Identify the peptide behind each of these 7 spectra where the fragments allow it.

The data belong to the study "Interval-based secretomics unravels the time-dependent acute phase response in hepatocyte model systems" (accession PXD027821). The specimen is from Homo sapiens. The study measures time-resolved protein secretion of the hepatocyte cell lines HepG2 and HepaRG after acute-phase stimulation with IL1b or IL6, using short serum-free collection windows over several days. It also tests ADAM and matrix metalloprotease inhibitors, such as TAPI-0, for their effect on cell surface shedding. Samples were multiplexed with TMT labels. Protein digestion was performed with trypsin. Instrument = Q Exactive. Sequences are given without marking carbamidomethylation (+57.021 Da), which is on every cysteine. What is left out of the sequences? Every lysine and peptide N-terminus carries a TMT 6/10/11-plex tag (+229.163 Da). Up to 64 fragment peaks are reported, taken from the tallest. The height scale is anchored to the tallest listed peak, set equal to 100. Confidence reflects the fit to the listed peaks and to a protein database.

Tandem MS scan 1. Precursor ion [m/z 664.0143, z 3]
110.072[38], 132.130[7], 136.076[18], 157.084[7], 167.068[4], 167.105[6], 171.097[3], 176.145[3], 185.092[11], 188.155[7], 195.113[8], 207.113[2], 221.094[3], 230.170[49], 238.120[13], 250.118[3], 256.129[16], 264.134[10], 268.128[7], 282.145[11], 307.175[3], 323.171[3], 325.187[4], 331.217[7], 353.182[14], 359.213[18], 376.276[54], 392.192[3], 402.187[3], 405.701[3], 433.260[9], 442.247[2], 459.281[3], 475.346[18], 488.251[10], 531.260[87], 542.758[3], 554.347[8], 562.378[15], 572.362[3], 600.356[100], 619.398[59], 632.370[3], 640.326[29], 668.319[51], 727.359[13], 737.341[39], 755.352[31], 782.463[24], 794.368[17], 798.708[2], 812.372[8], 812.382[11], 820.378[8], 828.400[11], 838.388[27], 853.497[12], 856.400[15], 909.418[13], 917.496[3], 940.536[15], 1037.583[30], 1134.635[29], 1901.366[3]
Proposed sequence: none found

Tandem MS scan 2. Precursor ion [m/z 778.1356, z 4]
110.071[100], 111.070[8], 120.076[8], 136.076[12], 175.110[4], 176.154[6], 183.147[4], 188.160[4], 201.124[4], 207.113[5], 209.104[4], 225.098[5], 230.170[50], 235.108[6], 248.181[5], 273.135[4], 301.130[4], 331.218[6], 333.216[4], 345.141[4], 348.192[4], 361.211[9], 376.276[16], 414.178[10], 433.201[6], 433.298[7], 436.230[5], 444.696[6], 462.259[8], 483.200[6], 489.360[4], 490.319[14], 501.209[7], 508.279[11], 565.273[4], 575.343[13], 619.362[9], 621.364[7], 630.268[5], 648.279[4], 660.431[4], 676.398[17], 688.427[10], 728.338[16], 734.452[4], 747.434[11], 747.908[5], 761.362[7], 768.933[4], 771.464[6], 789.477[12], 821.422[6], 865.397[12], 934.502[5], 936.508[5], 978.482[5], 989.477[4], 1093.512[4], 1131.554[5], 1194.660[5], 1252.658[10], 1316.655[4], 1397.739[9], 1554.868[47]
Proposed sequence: none found

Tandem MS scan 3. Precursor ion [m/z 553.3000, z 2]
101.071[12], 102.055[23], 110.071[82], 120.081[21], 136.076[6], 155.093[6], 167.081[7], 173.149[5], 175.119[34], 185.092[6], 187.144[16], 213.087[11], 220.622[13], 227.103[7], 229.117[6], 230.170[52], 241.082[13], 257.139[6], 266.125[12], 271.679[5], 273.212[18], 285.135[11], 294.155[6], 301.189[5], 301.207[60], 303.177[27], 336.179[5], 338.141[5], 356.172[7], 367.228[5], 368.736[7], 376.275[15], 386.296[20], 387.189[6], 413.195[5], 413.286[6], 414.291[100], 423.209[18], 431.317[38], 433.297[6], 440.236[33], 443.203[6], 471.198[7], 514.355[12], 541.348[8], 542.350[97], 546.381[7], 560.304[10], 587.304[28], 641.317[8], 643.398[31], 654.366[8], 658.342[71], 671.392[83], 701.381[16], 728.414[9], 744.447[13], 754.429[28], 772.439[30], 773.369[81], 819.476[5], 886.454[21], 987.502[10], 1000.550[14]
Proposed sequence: not identified

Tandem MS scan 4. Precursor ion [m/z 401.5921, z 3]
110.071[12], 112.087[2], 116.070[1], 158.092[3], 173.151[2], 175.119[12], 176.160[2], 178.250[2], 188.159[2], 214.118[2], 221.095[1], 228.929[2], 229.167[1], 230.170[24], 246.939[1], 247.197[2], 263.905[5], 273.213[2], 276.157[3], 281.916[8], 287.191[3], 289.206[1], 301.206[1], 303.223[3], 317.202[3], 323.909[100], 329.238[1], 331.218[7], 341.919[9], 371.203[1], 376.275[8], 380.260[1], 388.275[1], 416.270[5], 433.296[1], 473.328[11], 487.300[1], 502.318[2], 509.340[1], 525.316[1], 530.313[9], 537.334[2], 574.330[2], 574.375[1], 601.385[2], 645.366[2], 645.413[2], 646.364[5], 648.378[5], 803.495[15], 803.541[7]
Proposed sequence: no confident match

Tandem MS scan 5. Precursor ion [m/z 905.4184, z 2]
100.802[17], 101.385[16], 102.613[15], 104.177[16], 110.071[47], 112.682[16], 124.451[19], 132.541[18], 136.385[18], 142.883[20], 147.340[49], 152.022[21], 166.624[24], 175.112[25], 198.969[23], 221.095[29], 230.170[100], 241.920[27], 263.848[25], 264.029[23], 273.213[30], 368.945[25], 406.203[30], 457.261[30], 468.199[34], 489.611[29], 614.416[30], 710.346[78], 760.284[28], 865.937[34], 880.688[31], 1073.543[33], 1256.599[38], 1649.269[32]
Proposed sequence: unassigned

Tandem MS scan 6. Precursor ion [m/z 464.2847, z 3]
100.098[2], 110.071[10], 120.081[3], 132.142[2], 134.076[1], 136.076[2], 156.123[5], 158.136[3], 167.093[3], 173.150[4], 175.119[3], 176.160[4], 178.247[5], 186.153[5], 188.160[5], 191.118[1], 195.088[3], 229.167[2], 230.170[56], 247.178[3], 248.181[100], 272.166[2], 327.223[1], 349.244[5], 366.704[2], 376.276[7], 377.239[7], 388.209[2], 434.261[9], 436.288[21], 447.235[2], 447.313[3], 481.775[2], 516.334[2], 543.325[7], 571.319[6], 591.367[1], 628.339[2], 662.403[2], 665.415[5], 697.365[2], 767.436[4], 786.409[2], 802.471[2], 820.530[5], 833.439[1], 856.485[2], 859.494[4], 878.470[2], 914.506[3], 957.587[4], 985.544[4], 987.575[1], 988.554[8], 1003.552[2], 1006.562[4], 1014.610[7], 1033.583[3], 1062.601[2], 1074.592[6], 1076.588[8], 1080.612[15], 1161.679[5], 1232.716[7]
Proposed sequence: unassigned

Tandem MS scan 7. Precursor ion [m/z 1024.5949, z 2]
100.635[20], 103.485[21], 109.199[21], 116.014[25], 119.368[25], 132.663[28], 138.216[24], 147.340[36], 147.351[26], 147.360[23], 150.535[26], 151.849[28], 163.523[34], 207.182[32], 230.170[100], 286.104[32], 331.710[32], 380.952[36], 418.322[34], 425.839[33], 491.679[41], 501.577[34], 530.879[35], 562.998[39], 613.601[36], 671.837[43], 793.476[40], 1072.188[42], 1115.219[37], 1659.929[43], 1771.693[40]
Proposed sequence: unidentified